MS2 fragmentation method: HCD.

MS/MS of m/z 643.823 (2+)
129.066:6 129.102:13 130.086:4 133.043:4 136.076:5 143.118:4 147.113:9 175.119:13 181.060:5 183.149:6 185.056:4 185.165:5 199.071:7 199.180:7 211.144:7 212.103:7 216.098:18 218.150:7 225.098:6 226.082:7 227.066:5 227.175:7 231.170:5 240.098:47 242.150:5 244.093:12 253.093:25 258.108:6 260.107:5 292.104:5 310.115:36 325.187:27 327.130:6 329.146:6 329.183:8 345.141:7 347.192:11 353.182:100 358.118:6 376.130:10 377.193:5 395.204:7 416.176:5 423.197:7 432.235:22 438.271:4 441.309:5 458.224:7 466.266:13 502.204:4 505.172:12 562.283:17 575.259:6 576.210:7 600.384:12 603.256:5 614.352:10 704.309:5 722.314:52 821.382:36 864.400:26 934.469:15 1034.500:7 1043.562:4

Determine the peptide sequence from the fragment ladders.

Precursor m/z = 643.823, charge = 2+, neutral mass = 1285.631 Da.

From the C-terminus, the y series, with water plus one proton (19.018) as its origin:
y1 147.113: +128.095 = K
y2 218.150: +71.037 = A
y3 347.192: +129.042 = E
y5 562.283: +215.091 = a mass that would fit N + T, or Q + S
y6 722.314: +160.031 = C(+57.02)
y7 821.382: +99.068 = V
y8 934.469: +113.087 = L/I
MH+ minus the last y ion: 352.17 = unidentified residues

b series (read from the N-terminus; start 1.007, a proton):
b 240.098: +239.091 = unidentified residues
b 353.182: +113.084 = L/I
b 466.266: +113.084 = L/I

Putting the steps together: <239.091>LLVC(+57.02)<215.091>EAK. This is not a full sequence. L is written for L/I.

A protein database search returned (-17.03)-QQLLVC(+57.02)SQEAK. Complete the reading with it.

239.091 Da is (-17.03)-QQ, whose residues add up to 239.091.
215.091 Da is SQ, whose residues add up to 215.091.
The whole peptide comes to 1285.634 Da, against 1285.631 measured.

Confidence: 99%
Interpreted peaks: 147.113 y1; 218.150 y2; 347.192 y3; 562.283 y5; 722.314 y6; 821.382 y7; 934.469 y8; 240.098 b2; 353.182 b3; 466.266 b4; 129.102 y1-H2O; 130.086 y1-NH3; 329.183 y3-H2O; 458.224 y4-NH3; 704.309 y6-H2O; 212.103 a2; 325.187 a3; 438.271 a4; 199.180 internal LL-CO; 216.098 internal SQ; 227.175 internal LL; 242.150 internal QL; 258.108 internal QE; 260.107 internal VC(+57.02); 327.130 internal SQE-H2O; 329.146 internal QEA; 345.141 internal SQE; 358.118 internal C(+57.02)SQ-H2O; 376.130 internal C(+57.02)SQ; 416.176 internal SQEA; 505.172 internal C(+57.02)SQE; 133.043 imm C(cam)